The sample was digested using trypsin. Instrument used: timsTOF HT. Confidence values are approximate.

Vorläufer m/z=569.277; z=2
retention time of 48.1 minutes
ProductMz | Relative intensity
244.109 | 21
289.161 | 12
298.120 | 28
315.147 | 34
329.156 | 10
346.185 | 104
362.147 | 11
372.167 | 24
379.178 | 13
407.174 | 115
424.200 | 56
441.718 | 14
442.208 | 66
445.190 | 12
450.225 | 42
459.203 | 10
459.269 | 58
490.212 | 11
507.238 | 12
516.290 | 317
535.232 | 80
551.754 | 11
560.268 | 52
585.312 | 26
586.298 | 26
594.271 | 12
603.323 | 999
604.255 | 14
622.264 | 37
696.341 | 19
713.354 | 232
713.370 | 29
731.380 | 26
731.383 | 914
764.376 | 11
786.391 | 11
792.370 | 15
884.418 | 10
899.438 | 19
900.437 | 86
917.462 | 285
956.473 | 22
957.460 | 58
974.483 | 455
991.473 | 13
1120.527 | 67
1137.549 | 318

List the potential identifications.
YGWQSGLGNR (99%)

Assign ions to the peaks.
289.161: y2 +NR
346.185: y3 +G
459.269: y4 +L
516.290: y5 +G
603.323: y6 +S
731.380: y7 +Q
917.462: y8 +W
974.483: y9 +G
407.174: b3 +YGW
535.232: b4 +Q
622.264: b5 +S
792.370: b7 +GL
329.156: y3-NH3
585.312: y6-H2O
586.298: y6-NH3
713.370: y7-H2O
900.437: y8-NH3
450.225: y8-H2O 2+
956.473: y9-H2O
957.460: y9-NH3
604.255: b5-H2O
379.178: a3
507.238: a4
594.271: a5
764.376: a7
560.268: prec-H2O 2+
1137.549: prec
244.109: int. GW
315.147: int. WQ
372.167: int. GWQ
459.203: int. GWQS